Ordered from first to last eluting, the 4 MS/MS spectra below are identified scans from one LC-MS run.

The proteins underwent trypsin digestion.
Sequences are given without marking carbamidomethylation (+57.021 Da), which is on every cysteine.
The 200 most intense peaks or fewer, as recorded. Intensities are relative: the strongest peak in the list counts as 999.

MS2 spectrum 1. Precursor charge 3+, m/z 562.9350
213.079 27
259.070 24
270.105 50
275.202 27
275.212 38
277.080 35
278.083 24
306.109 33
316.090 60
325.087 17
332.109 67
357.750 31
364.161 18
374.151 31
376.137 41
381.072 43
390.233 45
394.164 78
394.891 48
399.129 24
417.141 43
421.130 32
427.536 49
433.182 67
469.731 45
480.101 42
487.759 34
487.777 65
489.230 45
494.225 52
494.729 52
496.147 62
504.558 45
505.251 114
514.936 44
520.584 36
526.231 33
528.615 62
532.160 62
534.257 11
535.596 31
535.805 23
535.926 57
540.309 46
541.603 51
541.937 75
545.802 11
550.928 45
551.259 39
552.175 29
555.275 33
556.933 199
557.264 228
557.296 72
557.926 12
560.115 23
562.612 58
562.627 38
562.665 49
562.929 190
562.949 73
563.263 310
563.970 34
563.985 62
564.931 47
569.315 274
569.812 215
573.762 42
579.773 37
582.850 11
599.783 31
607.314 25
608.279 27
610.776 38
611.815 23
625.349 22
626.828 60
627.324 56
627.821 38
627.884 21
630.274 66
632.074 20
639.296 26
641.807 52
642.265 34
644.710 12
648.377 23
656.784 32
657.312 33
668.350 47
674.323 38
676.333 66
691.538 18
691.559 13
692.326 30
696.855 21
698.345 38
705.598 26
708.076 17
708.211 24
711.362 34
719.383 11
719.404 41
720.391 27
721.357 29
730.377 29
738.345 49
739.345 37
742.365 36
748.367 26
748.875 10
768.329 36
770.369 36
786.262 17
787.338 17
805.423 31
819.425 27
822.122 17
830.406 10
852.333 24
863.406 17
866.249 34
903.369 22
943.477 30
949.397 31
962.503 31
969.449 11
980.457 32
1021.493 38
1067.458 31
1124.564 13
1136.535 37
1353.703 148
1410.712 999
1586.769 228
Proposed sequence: EM(+15.99)GTDYRVTIDDKK (very high)
Modifications: oxidation on M2
Elemental formula: C70H115N19O27S
Cleavages seen: 9 of 13
Explained peaks: 259.070: b2-H2O+, 270.105: b3-CH4SO+, 275.212: y2+, 277.080: b2+, 306.109: a3+, 316.090: b3-H2O+, 390.233: y3+, 417.141: b4-H2O+, 487.777: y8++, 505.251: y4+, 526.231: b9-H2O++, 532.160: b5-H2O+, 541.603: p-CH4SO+++, 541.937: p-CH4SO+++ iso1, 556.933: p-H2O+++, 557.264: p-NH3+++, 569.315: y9++, 569.812: y9++ iso1, 626.828: y10++, 627.324: y10++ iso1, 627.821: y10++ iso2, 668.350: y11-H2O++, 696.855: y12-H2O++, 719.404: y6+, 770.369: y13-H2O++, 852.333: b7-NH3+, 1353.703: y11+, 1410.712: y12+

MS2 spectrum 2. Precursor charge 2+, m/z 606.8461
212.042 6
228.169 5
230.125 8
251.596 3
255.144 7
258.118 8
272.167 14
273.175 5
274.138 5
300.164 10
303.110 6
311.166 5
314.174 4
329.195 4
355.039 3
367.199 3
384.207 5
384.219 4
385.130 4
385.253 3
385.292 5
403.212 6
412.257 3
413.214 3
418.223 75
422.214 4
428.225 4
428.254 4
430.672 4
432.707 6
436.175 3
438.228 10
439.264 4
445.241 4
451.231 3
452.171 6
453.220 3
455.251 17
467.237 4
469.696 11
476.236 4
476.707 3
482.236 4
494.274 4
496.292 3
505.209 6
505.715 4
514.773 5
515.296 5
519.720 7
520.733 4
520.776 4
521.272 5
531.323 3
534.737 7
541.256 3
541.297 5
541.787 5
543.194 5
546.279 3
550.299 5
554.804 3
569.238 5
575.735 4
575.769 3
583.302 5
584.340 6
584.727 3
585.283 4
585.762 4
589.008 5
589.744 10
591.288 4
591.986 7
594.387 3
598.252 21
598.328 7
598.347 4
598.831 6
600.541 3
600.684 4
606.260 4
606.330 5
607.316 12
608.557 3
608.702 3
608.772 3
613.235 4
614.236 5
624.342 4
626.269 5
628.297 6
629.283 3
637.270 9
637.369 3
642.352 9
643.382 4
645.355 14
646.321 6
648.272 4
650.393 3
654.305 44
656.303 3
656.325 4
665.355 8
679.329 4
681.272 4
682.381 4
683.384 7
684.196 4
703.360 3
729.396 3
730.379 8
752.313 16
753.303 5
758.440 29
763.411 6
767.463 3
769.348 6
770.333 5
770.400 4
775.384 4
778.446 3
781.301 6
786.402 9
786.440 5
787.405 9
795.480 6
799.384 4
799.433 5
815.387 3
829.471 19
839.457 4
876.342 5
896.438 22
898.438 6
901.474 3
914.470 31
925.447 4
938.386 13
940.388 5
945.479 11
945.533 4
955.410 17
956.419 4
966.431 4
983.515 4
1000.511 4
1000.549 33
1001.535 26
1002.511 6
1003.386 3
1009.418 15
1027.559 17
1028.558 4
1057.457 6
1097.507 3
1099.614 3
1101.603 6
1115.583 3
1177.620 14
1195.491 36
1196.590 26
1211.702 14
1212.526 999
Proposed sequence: IVGNALNIPSSK (high)
Modifications: none
Elemental formula: C53H93N15O17
Cleavages seen: 7 of 11
Explained peaks: 314.174: y6-H2O++, 367.199: b4-NH3+, 384.219: b4+, 418.223: y4+, 438.228: b5-NH3+, 531.323: y5+, 541.297: y11-H2O++, 541.787: y11-NH3++, 550.299: y11++, 598.328: p-NH3++, 598.831: p-NH3++ iso1, 645.355: y6+, 665.355: b7-NH3+, 682.381: b7+, 758.440: y7+, 778.446: b8-NH3+, 795.480: b8+, 829.471: y8+, 983.515: y10-NH3+, 1000.549: y10+, 1099.614: y11+

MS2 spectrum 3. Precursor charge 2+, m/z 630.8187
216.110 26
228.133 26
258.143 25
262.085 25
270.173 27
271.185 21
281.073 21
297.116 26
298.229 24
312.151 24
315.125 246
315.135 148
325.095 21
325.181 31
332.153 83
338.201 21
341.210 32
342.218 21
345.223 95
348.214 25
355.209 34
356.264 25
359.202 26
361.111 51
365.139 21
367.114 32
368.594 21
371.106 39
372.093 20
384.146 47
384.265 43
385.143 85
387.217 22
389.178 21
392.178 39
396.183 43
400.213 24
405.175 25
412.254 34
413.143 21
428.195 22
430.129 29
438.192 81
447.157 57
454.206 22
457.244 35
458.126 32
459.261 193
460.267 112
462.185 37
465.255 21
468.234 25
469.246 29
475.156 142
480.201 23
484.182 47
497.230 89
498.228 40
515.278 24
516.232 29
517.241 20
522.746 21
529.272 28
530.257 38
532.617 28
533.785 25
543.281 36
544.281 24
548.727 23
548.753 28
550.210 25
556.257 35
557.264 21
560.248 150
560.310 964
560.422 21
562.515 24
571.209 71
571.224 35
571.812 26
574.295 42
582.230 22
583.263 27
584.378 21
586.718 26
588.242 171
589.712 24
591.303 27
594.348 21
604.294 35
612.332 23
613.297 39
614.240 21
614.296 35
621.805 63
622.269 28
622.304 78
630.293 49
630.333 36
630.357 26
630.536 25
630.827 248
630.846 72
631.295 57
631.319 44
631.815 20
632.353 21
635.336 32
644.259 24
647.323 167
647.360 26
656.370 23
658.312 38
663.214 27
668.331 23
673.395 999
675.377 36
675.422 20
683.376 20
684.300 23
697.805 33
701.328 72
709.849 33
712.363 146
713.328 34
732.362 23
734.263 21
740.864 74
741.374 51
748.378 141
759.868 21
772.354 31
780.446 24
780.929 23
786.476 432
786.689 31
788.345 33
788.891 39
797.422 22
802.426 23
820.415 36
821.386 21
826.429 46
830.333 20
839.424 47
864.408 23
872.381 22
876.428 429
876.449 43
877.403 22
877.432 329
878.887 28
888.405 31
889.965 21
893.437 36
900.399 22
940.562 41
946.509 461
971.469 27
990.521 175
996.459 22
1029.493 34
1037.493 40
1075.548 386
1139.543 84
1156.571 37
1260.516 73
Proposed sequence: NAECLITNLGR (very high)
Modifications: only the fixed ones
Elemental formula: C51H89N17O18S
Cleavages seen: 8 of 10
Explained peaks: 228.133: int(NL), 297.116: b3-H2O+, 315.125: b3+, 345.223: y3+, 458.126: b4-NH3+, 459.261: y4+, 460.267: y4+ iso1, 475.156: b4+, 529.272: y9-H2O++, 543.281: y5-NH3+, 544.281: y5-NH3+ iso1, 560.248: a5+, 560.310: y5+, 571.224: b5-NH3+, 588.242: b5+, 621.805: p-H2O++, 622.304: p-NH3++, 656.370: y6-NH3+, 673.395: y6+, 684.300: b6-NH3+, 701.328: b6+, 786.476: y7+, 946.509: y8+, 1029.493: b9+, 1075.548: y9+

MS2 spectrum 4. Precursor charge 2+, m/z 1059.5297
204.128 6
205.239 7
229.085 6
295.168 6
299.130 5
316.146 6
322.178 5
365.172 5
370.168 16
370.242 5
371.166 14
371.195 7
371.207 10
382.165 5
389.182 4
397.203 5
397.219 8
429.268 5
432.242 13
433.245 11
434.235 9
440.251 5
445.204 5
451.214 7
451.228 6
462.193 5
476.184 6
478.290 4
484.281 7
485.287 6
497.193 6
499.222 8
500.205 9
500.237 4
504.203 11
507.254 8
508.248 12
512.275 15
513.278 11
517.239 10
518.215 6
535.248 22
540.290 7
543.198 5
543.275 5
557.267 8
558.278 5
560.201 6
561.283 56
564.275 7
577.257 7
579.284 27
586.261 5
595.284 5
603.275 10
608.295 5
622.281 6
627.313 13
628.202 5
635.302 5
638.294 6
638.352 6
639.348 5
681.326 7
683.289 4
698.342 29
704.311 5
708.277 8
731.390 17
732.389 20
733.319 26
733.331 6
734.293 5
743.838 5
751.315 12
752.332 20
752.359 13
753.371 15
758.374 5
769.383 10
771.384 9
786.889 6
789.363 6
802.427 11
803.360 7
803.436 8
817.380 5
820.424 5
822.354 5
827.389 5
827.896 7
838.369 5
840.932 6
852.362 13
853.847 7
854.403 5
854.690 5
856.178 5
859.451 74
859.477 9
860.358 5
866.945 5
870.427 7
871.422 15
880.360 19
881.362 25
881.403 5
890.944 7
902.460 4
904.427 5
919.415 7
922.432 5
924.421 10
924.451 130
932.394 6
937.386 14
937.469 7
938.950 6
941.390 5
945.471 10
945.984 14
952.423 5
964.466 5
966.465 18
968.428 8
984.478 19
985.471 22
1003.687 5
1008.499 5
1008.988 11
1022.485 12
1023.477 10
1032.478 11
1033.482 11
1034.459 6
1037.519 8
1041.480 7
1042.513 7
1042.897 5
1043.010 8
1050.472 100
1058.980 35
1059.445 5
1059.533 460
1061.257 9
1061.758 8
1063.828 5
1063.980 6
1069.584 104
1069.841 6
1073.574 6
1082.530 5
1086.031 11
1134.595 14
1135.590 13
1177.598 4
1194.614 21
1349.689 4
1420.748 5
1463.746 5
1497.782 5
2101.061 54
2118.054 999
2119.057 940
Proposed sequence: NNLGIDAATNPIPTFQEFR (high)
Modifications: none
Elemental formula: C94H144N26O30
Cleavages seen: 12 of 18
Explained peaks: 382.165: b4-NH3+, 451.228: y3+, 512.275: b5+, 561.283: y4-H2O+, 579.284: y4+, 627.313: b6+, 681.326: b7-NH3+, 698.342: b7+, 752.359: b8-NH3+, 769.383: b8+, 827.389: y6+, 870.427: b9+, 924.451: y7+, 945.471: y17++, 966.465: b10-H2O+, 984.478: b10+, 1037.519: y8+, 1059.533: p++, 1134.595: y9+, 1135.590: y9+ iso1, 1177.598: b12-NH3+, 1194.614: b12+, 1349.689: y11+, 2118.054: p+, 2119.057: p+ iso1